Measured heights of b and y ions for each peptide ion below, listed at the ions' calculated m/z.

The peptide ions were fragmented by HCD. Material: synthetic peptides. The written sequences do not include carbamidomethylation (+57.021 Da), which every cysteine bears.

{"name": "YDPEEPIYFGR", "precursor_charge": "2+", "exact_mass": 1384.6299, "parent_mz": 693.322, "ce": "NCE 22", "peak_mz": [279.098, 379.209, 505.193, 542.272, 554.277, 611.791, 634.235, 752.409, 881.452, 1010.494, 1107.547], "I": [5, 1, 1, 2, 100, 3, 7, 18, 5, 2, 8], "label": ["b2", "y3", "b4", "y4", "y9^2+", "y10^2+", "b5", "y6", "y7", "y8", "y9"]}

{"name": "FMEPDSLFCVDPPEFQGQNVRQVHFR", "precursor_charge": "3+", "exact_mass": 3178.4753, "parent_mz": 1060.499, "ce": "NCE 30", "peak_mz": [175.119, 279.116, 408.159, 758.400, 820.355, 871.448, 919.974, 977.488, 1027.022, 1107.037, 1180.571, 1280.629, 1386.669], "I": [1, 4, 2, 3, 2, 2, 100, 5, 2, 5, 6, 1, 3], "label": ["y1", "b2", "b3", "y12^2+", "b7", "y14^2+", "y15^2+", "y16^2+", "y17^2+", "y18^2+", "y19^2+", "y21^2+", "y23^2+"]}

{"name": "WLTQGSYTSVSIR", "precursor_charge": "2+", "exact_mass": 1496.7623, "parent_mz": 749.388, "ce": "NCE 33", "peak_mz": [175.119, 288.203, 300.171, 375.235, 401.218, 474.303, 529.277, 561.336, 662.383, 825.446, 912.479, 969.500, 1097.559, 1198.606, 1311.690], "I": [18, 5, 30, 15, 13, 6, 1, 19, 30, 25, 27, 100, 41, 93, 14], "label": ["y1", "y2", "b2", "y3", "b3", "y4", "b4", "y5", "y6", "y7", "y8", "y9", "y10", "y11", "y12"]}

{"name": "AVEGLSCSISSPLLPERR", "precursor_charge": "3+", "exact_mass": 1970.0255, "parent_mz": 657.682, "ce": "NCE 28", "peak_mz": [166.114, 171.113, 175.119, 279.161, 300.155, 331.220, 357.177, 440.772, 470.261, 484.288, 527.804, 557.315, 584.346, 627.862, 707.877, 751.393, 807.935, 836.446, 900.967, 950.501], "I": [1, 29, 4, 1, 6, 5, 6, 2, 2, 4, 12, 3, 7, 24, 27, 80, 15, 72, 100, 2], "label": ["y2^2+", "b2", "y1", "y4^2+", "b3", "y2", "b4", "y7^2+", "b5", "y8^2+", "y9^2+", "y4", "y10^2+", "y11^2+", "y12^2+", "y13^2+", "y14^2+", "y15^2+", "y16^2+", "y17^2+"]}

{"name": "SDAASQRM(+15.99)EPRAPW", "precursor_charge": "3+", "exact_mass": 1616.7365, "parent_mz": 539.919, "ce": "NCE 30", "peak_mz": [203.066, 205.097, 274.103, 302.150, 345.140, 373.187, 529.764, 593.793, 623.286, 626.341, 637.309, 658.804, 672.828, 708.346, 765.860], "I": [38, 14, 20, 5, 3, 1, 4, 5, 2, 17, 55, 5, 57, 100, 14], "label": ["b2", "y1", "b3", "y2", "b4", "y3", "y8^2+", "y9^2+", "b11^2+", "y5", "y10^2+", "b12^2+", "y11^2+", "y12^2+", "y13^2+"]}

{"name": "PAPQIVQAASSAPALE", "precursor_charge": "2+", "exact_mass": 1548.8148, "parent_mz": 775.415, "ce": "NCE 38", "peak_mz": [148.060, 169.097, 261.145, 266.150, 332.182, 394.208, 429.234, 500.271, 507.293, 606.361, 734.420, 805.457, 876.494, 963.526, 1050.558, 1121.595], "I": [22, 100, 58, 3, 5, 34, 62, 5, 37, 30, 15, 16, 12, 2, 2, 2], "label": ["y1", "b2", "y2", "b3", "y3", "b4", "y4", "y5", "b5", "b6", "b7", "b8", "b9", "b10", "b11", "b12"]}

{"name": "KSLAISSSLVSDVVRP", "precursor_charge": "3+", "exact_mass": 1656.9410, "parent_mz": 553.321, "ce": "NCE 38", "peak_mz": [116.071, 216.134, 272.172, 300.689, 329.218, 371.240, 400.255, 470.309, 513.340, 585.336, 600.372, 672.367, 687.404, 771.436, 774.436, 884.520, 887.520, 971.552], "I": [26, 2, 11, 4, 2, 23, 10, 42, 18, 28, 8, 100, 4, 33, 23, 4, 14, 2], "label": ["y1", "b2", "y2", "b6^2+", "b3", "y3", "b4", "y4", "b5", "y5", "b6", "y6", "b7", "y7", "b8", "y8", "b9", "y9"]}

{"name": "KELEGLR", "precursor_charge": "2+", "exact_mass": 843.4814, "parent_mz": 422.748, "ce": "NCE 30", "peak_mz": [175.119, 258.145, 345.224, 474.267, 587.351, 670.377, 716.394], "I": [28, 5, 21, 24, 90, 2, 100], "label": ["y1", "b2", "y3", "y4", "y5", "b6", "y6"]}

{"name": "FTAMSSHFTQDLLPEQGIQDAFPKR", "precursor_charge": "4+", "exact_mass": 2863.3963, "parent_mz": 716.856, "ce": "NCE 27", "peak_mz": [175.119, 249.123, 309.690, 400.267, 462.577, 500.272, 516.285, 547.335, 580.315, 618.372, 627.266, 644.836, 683.808, 693.362, 733.399, 749.904, 805.408, 849.088, 861.458, 863.960, 872.767, 974.542, 1031.563, 1159.622, 1253.526, 1288.664, 1366.610, 1385.717, 1479.694], "I": [3, 10, 1, 8, 21, 1, 1, 1, 5, 4, 26, 4, 5, 100, 6, 13, 3, 3, 8, 2, 18, 1, 5, 1, 7, 1, 7, 6, 5], "label": ["y1", "b2", "y5^2+", "y3", "y12^3+", "y13^3+", "y9^2+", "y4", "y10^2+", "y5", "b11^2+", "y11^2+", "b12^2+", "y12^2+", "y6", "y13^2+", "y21^3+", "y22^3+", "y7", "y15^2+", "y23^3+", "y8", "y9", "y10", "b11", "y11", "b12", "y12", "b13"]}

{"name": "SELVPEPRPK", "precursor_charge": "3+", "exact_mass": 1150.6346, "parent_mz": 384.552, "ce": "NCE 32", "peak_mz": [147.113, 217.082, 244.166, 249.163, 330.166, 362.211, 400.267, 411.745, 429.234, 468.287, 497.319, 526.287, 626.362, 723.415], "I": [2, 30, 4, 6, 9, 32, 1, 1, 2, 2, 100, 3, 10, 38], "label": ["y1", "b2", "y2", "y4^2+", "b3", "y6^2+", "y3", "y7^2+", "b4", "y8^2+", "y4", "b5", "y5", "y6"]}

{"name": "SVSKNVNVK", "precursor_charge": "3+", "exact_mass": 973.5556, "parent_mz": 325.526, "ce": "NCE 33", "peak_mz": [147.113, 187.108, 230.150, 246.181, 351.219, 360.224, 394.735, 459.293, 516.278, 573.336, 701.430, 788.462], "I": [62, 23, 3, 36, 14, 62, 18, 33, 5, 100, 6, 7], "label": ["y1", "b2", "y4^2+", "y2", "y6^2+", "y3", "y7^2+", "y4", "b5", "y5", "y6", "y7"]}

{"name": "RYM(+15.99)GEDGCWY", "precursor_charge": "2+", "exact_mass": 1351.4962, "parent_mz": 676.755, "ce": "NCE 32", "peak_mz": [182.081, 320.172, 327.139, 368.160, 384.653, 413.163, 467.207, 524.229, 653.271, 768.298, 825.320, 985.350, 1171.430], "I": [26, 3, 2, 16, 2, 4, 11, 3, 15, 21, 32, 100, 9], "label": ["y1", "b2", "b5^2+", "y2", "b6^2+", "b7^2+", "b3", "b4", "b5", "b6", "b7", "b8", "b9"]}